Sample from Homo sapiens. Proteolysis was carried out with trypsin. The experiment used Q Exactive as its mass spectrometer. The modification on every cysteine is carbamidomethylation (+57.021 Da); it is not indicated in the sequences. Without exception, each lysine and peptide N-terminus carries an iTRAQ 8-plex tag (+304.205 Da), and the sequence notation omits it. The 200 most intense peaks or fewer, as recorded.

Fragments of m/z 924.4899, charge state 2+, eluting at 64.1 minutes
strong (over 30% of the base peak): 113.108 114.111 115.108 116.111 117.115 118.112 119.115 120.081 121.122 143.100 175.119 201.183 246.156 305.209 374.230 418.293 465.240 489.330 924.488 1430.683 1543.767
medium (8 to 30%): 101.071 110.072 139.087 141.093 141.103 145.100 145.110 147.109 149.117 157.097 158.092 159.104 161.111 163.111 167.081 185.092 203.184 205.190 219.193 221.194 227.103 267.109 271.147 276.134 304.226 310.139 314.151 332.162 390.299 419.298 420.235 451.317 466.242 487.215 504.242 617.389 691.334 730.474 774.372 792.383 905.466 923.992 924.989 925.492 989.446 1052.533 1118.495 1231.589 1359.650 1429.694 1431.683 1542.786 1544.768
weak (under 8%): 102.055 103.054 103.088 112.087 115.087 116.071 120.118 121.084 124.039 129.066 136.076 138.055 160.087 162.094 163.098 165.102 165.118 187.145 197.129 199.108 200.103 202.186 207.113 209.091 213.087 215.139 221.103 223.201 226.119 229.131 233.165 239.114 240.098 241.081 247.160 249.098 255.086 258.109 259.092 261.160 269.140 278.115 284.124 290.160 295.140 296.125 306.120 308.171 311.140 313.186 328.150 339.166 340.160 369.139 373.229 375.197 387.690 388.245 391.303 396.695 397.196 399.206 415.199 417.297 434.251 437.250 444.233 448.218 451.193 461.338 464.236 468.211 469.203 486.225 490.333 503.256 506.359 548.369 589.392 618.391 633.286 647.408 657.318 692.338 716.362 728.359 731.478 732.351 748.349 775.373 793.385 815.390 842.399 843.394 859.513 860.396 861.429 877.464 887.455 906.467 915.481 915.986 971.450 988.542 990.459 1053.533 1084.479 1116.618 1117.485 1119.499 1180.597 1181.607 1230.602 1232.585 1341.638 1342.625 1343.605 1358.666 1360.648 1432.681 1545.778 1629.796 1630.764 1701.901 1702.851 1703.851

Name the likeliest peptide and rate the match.
IAQLEEQVEQ(+0.98)EAR
Assignment confidence: high
Competing matches: none

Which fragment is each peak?
y1 (175.119); y2 (246.156); y3 (375.197); y4 (504.242); y5 (633.286); y6 (732.351); y7 (860.396); y8 (989.446); y9 (1118.495); y10 (1231.589); y11 (1359.650); y12 (1430.683); b1 (418.293); b2 (489.330); b3 (617.389); b4 (730.474); b5 (859.513); b6 (988.542); b7 (1116.618); y1-NH3 (158.092); y2-NH3 (229.131); y4-H2O (486.225); y4-NH3 (487.215); y7-H2O (842.399); y8-H2O (971.450); y11-H2O (1341.638); y11-NH3 (1342.625); a1 (390.299); a2 (461.338); a3 (589.392); prec-H2O 2+ (915.481); prec-NH3 2+ (915.986); prec 2+ (924.488); int. AQL (313.186); imm(Q) (101.071); imm(E) (102.055); imm(R-NH3) (112.087); reporter (113.108); reporter (114.111); reporter (115.108); reporter (116.111); reporter (117.115); reporter (118.112); reporter (119.115); reporter (120.118); reporter (121.122); y2 iso1 (247.160); a1 iso1 (391.303); b1 iso1 (419.298); b2 iso1 (490.333); b3 iso1 (618.391); b4 iso1 (731.478); prec 2+ iso1 (924.989); prec 2+ iso2 (925.492); y9 iso1 (1119.499); y10 iso1 (1232.585); y11 iso1 (1360.648); y12 iso1 (1431.683); y12 iso2 (1432.681)

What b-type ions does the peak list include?
b1, b2, b3, b4, b5, b6 and b7.

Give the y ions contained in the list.
y1, y2, y3, y4, y5, y6, y7, y8, y9, y10, y11 and y12.

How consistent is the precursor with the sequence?
Calculated m/z: 924.4862; error: +4.0 ppm.

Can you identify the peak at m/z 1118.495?
Peak at m/z 1118.495, assigned y9: the last 9 residues (EEQVEQEAR), charge 1+.